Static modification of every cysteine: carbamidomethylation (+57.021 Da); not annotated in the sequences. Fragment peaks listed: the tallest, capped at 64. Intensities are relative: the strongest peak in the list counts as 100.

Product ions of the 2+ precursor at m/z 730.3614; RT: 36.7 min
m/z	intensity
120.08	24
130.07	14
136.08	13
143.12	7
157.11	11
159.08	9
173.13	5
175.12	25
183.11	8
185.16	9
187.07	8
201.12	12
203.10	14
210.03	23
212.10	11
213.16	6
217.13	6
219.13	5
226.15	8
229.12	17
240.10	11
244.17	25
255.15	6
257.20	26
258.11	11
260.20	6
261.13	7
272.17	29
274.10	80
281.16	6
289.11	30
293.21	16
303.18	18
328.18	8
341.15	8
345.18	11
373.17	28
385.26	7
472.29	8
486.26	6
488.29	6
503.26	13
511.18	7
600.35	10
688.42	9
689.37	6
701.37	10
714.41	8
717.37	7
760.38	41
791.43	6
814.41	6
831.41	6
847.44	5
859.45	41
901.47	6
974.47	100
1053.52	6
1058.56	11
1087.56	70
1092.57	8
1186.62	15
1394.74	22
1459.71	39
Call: SGEVIDVCQSLPR (confidence 0.99)
Modifications: only the fixed ones; Molecular formula: C60H102N18O22S; Precursor mass error: -3.7 ppm; Bond coverage: 10 of 12; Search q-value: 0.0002; Source protein: RNA helicase (LOC112275960, A0A2K1KZV6); Position in protein: 651-663; Neutral mass: 1458.708 Da
Assignments: int SL-CO = 173.13, y1 = 175.12, int SL-H2O = 183.11, int VI-CO = 185.16, int GE = 187.07, int SL = 201.12, int VI = 213.16, int EV = 229.12, y2-NH3 = 255.15, y2 = 272.17, b3 = 274.10, a4 = 345.18, b4 = 373.17, y3 = 385.26, y4 = 472.29, b5 = 486.26, y5 = 600.35, y6 = 760.38, y7 = 859.45, y8 = 974.47, y9 = 1087.56, y10 = 1186.62

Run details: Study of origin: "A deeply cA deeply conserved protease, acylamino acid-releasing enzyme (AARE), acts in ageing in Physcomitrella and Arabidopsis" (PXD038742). Protonema extracts; anti-GFP (GFP-Trap) immunoprecipitation of Citrine-tagged AARE; SDS-PAGE band excision or on-bead trypsin digestion, C18 StageTips; nanoLC-MS/MS on Orbitrap Q Exactive Plus; Mascot and MaxQuant label-free quantification. Experimental condition: organism: Physcomitrella patens. Enzyme used for proteolysis: trypsin.